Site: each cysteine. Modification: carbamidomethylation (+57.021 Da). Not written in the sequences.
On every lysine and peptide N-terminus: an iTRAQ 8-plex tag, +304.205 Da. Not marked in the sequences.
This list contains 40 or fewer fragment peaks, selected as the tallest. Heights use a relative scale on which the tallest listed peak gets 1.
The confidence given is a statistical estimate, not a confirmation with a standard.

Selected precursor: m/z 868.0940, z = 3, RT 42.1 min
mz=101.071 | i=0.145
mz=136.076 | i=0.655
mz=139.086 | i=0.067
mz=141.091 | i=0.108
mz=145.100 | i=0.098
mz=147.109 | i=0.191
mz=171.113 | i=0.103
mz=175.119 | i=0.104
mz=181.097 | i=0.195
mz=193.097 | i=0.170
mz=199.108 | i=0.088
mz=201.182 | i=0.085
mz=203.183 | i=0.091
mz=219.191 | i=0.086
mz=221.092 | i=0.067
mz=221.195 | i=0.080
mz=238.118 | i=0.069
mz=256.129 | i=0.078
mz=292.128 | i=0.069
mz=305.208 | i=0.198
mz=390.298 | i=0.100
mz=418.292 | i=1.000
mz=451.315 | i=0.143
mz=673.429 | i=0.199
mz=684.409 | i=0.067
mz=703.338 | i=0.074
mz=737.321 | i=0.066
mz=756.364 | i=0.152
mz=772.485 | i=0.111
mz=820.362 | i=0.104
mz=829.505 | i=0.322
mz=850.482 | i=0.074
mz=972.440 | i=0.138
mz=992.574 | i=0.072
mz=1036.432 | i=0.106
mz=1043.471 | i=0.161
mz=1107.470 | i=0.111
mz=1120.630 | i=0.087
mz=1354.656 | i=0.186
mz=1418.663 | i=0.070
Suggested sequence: IPSAVGYQPTLATDM[Oxidation]GTM[Oxidation]QER
Probability: 90%
Other possibilities: none
Modified residues: oxidation on M15 and oxidation on M18
Elemental formula: C103[13C]7H180N29[15N]O38S2
Matched intensity: 67%
Cleavages seen: 8 of 20
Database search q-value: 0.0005
Protein's organism: Capra hircus
Residues whose order the peaks leave open: P2-A4, P9-M15, G16-E20
Annotated peaks: imm. Q at 101.071, imm. Y at 136.076, AV internal at 171.113, y(1) at 175.119, PT-H2O internal at 181.097, GY-CO internal at 193.097, PT internal at 199.108, GY internal at 221.092, PSA-H2O internal at 238.118, PSA internal at 256.129, YQ internal at 292.128, a(1) at 390.298, b(1) at 418.292, b(4) at 673.429, y(6) at 737.321, b(5) at 772.485, y(7)-CH4SO at 820.362, b(6) at 829.505, b(7) at 992.574, y(9)-CH4SO at 1036.432, y(10)-CH4SO at 1107.470, b(8) at 1120.630, y(13)-CH4SO at 1418.663

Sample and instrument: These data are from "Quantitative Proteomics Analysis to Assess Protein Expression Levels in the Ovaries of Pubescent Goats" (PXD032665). The biological source of the sample is Capra hircus. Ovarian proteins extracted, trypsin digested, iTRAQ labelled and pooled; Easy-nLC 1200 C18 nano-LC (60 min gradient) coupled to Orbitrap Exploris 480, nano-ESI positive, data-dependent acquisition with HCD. Cleaved with trypsin.